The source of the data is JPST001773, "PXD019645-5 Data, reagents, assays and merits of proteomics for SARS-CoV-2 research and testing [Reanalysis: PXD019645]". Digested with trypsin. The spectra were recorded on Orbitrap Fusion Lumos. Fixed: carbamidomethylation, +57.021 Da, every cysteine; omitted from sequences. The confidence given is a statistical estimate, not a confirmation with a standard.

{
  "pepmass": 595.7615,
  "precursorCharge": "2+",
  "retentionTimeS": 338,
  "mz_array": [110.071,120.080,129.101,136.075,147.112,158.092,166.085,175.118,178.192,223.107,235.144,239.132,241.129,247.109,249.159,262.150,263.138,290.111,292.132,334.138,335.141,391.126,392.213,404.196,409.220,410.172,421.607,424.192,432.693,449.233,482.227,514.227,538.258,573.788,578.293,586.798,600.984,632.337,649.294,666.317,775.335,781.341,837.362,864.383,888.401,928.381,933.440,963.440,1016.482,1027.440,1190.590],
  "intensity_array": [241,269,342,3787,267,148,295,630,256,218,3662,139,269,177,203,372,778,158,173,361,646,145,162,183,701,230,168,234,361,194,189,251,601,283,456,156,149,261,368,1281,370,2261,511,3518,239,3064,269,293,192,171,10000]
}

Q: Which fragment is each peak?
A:
175.118,y1
262.150,y2
409.220,y3
538.258,y4
666.317,y5
781.341,y6
928.381,y7
1027.440,y8
514.227,y8²⁺
263.138,b2
410.172,b3
158.092,y1-NH3
649.294,y5-NH3
864.383,y7-CH4SO
482.227,y8-CH4SO²⁺
235.144,a2
247.109,internal-VM(+15.99)
391.126,internal-M(+15.99)DQ
120.080,Imm-F
136.075,Imm-Y

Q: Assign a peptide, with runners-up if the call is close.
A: YVM(+15.99)DQEFSR
Confidence in the match: secure, 99%

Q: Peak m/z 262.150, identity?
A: m/z 262.150 = y2; the last 2 residues (SR), charge 1+.